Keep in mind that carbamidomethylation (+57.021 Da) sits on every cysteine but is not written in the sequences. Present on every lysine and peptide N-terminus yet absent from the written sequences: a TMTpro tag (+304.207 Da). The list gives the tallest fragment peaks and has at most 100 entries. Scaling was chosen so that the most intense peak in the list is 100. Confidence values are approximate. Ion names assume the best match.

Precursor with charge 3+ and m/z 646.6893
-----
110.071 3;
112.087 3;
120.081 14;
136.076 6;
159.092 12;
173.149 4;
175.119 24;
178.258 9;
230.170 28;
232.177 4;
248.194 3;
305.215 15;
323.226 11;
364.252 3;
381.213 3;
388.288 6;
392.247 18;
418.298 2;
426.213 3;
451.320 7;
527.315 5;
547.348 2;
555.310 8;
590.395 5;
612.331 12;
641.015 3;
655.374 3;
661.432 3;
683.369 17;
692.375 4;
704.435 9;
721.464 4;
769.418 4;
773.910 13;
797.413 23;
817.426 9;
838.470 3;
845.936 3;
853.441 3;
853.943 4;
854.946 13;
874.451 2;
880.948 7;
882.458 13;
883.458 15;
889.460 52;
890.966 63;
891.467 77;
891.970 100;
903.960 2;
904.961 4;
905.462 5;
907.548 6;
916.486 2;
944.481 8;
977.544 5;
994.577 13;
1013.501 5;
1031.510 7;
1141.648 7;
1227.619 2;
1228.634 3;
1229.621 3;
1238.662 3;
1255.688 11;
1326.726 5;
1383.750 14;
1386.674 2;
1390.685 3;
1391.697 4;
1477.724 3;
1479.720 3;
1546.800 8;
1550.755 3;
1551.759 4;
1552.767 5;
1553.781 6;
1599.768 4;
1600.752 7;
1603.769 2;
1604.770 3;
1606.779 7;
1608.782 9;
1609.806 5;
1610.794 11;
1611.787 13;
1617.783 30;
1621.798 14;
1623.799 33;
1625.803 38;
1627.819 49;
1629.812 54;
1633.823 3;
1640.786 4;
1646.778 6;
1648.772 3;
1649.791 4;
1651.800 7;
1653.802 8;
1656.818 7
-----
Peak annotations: 175.119: y1 +R | 721.464: y3 +NK | 907.548: y4 +W | 994.577: y5 +S | 1141.648: y6 +F | 1255.688: y7 +N | 1326.726: y8 +A | 1383.750: y9 +G | 692.375: y9²⁺ | 1546.800: y10 +Y | 773.910: y10²⁺ | 392.247: b1 +S | 555.310: b2 +Y | 612.331: b3 +G | 683.369: b4 +A | 797.413: b5 +N | 944.481: b6 +F | 1031.510: b7 +S | 590.395: y2-NH3 | 704.435: y3-NH3 | 977.544: y5-NH3 | 1238.662: y7-NH3 | 1013.501: b7-H2O | 364.252: a1 | 527.315: a2 | 655.374: a4 | 769.418: a5 | 916.486: a6 | 641.015: precursor-NH3³⁺ | 112.087: imm(R-NH3) | 120.081: imm(F) | 136.076: imm(Y) | 159.092: imm(W) | 305.215: intact tag
Peptide candidates:
1. SYGANFSWNKR, high
Mods: only the fixed ones
Molecular formula: C76[13C]14H134N20[15N]4O23
Calculated mass: 1937.0405 Da
Precursor mass error: +2.9 ppm
Matched intensity: 26%
Cleavages seen: 9 of 10
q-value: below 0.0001
Taxon: Mus musculus
Order taken from the database: N9-K10

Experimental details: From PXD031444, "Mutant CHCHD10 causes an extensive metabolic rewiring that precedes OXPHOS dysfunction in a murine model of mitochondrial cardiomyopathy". Biological source: Mus musculus. The sample: material: heart. Proteolysis: trypsin. The spectra come from Orbitrap Fusion Lumos, and fragmentation was by HCD.